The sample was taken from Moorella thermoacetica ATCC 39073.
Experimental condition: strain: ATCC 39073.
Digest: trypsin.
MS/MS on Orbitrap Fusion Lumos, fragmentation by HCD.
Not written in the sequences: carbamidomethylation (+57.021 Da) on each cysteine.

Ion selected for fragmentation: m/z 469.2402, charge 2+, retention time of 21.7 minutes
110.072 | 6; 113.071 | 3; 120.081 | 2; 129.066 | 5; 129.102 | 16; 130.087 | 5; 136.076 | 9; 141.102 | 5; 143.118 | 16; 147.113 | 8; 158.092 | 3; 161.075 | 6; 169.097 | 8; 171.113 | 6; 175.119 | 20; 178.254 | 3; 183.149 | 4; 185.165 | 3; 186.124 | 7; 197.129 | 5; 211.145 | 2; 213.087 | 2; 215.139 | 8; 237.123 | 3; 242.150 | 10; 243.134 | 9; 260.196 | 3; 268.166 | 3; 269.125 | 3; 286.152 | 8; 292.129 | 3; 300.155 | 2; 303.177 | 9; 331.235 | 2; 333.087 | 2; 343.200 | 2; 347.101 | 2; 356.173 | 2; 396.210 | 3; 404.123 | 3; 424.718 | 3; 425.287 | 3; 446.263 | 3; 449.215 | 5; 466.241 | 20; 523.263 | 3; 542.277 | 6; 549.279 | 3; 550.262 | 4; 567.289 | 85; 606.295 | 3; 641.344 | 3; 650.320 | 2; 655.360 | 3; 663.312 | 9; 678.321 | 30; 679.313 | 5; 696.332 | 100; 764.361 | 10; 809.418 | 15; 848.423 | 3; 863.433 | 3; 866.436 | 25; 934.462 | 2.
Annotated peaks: y1 +R at 175.12; y2 +Q at 303.18; y3 +Y at 466.24; y4 +T at 567.29; y5 +E at 696.33; y6 +L at 809.42; y7 +G at 866.44; b2 +AG at 129.07; b3 +L at 242.15; y1-NH3 at 158.09; y2-NH3 at 286.15; y3-NH3 at 449.22; y4-H2O at 549.28; y4-NH3 at 550.26; y5-H2O at 678.32; y6-H2O^2 at 396.21; y7-H2O at 848.42; y7-H2O^2 at 424.72; GL-CO internal at 143.12; GL internal at 171.11; LE-CO internal at 215.14; LE internal at 243.13; YQ internal at 292.13; GLE internal at 300.16; immonium Y at 136.08
Peptide matches:
1) AGLETYQR, 0.99
Modifications: none
Molecular formula: C40H64N12O14
Calculated monoisotopic mass: 936.4665 Da
Precursor error: -0.7 ppm
Share of listed intensity explained: 71%
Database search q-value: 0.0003
Precursor neutral mass: 936.466 Da
Residues whose order the peaks leave open: none
Probably mixed in: GMGKPAVTGCDAIK, charge 3, m/z 468.90; its peaks: y1 at 147.11; y2 at 260.20; y3 at 331.24; y4 at 446.26; b6 at 542.28; y5 at 606.30; b7 at 641.34; y6 at 663.31; y7 at 764.36; y8 at 863.43; y9 at 934.46